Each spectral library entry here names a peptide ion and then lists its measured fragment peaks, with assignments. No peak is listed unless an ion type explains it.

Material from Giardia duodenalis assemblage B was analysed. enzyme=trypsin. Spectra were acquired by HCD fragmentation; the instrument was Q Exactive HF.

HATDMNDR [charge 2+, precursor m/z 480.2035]
(110.072,1000) [imm H],
(112.087,32) [imm R-NH3],
(175.119,305) [y1],
(181.109,260) [a2],
(209.103,568) [b2],
(425.178,25) [b4],
(471.199,57) [precursor-H2O^2],
(535.230,157) [y4],
(650.254,48) [y5],
(733.287,29) [y6-H2O],
(751.304,274) [y6],
(822.341,229) [y7]
Assignment confidence: 99%

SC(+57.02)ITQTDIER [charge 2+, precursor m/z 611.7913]
(86.097,396) [imm L/I],
(133.043,29) [imm C(cam)],
(175.119,186) [y1],
(212.103,52) [internal-TQ-H2O],
(215.139,71) [internal-IT],
(220.075,175) [a2],
(230.114,59) [internal-TQ],
(246.127,69) [internal-C(+57.02)I-CO],
(248.070,1000) [b2],
(274.122,26) [internal-C(+57.02)I],
(304.162,51) [y2],
(361.153,91) [b3],
(417.245,169) [y3],
(444.191,29) [b4-H2O],
(462.202,48) [b4],
(479.250,27) [y8-H2O^2],
(532.274,70) [y4],
(633.318,232) [y5],
(743.365,32) [y6-H2O],
(744.353,50) [y6-NH3],
(761.379,269) [y6],
(844.415,48) [y7-H2O],
(862.426,926) [y7],
(957.491,36) [y8-H2O],
(958.489,37) [y8-NH3],
(975.509,455) [y8]
Assignment confidence: 99%

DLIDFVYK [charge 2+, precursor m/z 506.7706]
(72.081,260) [imm V],
(84.081,115) [imm K-NH3],
(86.097,1000) [imm L/I],
(88.040,39) [a1],
(120.081,247) [imm F],
(129.102,182) [y1-H2O],
(130.087,73) [y1-NH3],
(136.076,222) [imm Y],
(147.113,139) [y1],
(201.123,902) [a2],
(229.118,201) [b2],
(235.107,24) [internal-DF-CO],
(263.103,69) [internal-DF],
(270.144,23) [y4-NH3^2],
(292.166,28) [y2-H2O],
(310.175,203) [y2],
(362.171,64) [internal-DFV],
(376.188,117) [internal-IDF],
(409.245,38) [y3],
(475.256,23) [internal-IDFV],
(556.312,69) [y4],
(671.336,142) [y5],
(784.421,167) [y6]
Assignment confidence: 99%

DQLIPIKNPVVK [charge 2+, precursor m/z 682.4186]
(101.071,27) [imm Q],
(129.102,97) [y1-H2O],
(130.086,64) [y1-NH3],
(147.112,114) [y1],
(183.148,30) [internal-IP-CO],
(197.127,25) [internal-PV],
(211.142,26) [internal-IP],
(216.096,20) [a2],
(226.081,27) [b2-H2O],
(227.064,35) [b2-NH3],
(242.148,20) [internal-QL],
(244.092,1000) [b2],
(246.181,79) [y2],
(311.169,27) [internal-NPV],
(329.180,42) [a3],
(339.164,31) [b3-H2O],
(339.237,34) [internal-PIK],
(340.148,28) [b3-NH3],
(357.176,816) [b3],
(410.238,18) [internal-NPVV],
(442.308,114) [y4],
(447.792,140) [y8^2],
(470.259,53) [b4],
(504.338,41) [y9^2],
(556.348,57) [y5],
(649.406,53) [internal-PIKNPV],
(684.441,59) [y6],
(797.512,19) [y7],
(894.576,896) [y8],
(922.521,32) [b8],
(1007.664,76) [y9]
Assignment confidence: 99%

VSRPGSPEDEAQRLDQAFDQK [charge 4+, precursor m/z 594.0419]
(199.108,144) [internal-PE-CO],
(217.082,84) [internal-ED-CO],
(227.101,165) [internal-PE],
(244.093,54) [internal-DQ],
(245.077,95) [internal-ED],
(257.161,303) [y2-H2O],
(258.144,545) [y2-NH3],
(275.171,490) [y2],
(292.660,71) [b6^2],
(341.187,119) [b7^2],
(342.131,152) [internal-PED],
(343.209,216) [b3],
(390.198,149) [y3],
(405.710,52) [b8^2],
(485.249,89) [internal-EAQR],
(497.283,91) [b5],
(537.266,118) [y4],
(556.320,266) [a6],
(566.304,513) [b6-H2O],
(584.315,1000) [b6],
(597.284,126) [y15^3],
(608.303,112) [y5],
(624.823,132) [y10^2],
(660.339,200) [y11^2],
(715.848,51) [y12-H2O^2],
(716.351,77) [y12-NH3^2],
(719.331,84) [y6-NH3],
(724.862,171) [y12^2],
(736.363,79) [y6],
(758.696,162) [y20^3],
(773.863,59) [y13-NH3^2],
(782.372,469) [y13^2],
(810.409,167) [b8],
(819.389,67) [b15^2],
(846.891,87) [y14^2],
(895.423,50) [y15^2],
(925.432,143) [b9],
(1054.475,64) [b10]
Assignment confidence: 99%